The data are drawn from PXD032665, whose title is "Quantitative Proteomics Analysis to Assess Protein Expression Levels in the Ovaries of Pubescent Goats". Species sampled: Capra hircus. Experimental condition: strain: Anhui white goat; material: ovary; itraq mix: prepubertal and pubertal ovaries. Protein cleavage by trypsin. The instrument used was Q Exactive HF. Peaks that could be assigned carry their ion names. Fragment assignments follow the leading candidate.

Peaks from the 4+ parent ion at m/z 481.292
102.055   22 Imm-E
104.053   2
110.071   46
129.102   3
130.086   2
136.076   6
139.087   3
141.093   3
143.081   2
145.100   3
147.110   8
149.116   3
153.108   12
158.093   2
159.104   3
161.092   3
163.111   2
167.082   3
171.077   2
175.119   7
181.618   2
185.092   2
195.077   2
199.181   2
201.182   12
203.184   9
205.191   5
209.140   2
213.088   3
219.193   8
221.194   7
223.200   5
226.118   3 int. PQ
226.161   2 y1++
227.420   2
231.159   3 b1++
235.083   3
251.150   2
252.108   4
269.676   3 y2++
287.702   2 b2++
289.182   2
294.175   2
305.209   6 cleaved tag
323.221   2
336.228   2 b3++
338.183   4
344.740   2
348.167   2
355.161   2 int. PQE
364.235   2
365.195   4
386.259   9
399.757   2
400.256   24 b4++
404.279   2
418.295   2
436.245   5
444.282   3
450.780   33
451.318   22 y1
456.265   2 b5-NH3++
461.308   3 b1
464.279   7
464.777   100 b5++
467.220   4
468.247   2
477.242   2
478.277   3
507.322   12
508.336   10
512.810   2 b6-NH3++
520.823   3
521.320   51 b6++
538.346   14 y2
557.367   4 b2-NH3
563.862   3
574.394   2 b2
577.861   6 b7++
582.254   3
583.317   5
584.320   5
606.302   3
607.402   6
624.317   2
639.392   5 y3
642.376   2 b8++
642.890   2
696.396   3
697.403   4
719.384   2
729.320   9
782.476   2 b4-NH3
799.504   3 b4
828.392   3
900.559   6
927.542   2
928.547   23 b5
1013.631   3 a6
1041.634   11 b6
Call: (itraq8)-RIPQELIETSK(itraq8)
Chance of being right: 0.99
Competing matches: none
Share of listed intensity explained: 47% | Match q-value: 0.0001 | Taxon: Capra hircus | Residues the ladder does not order: none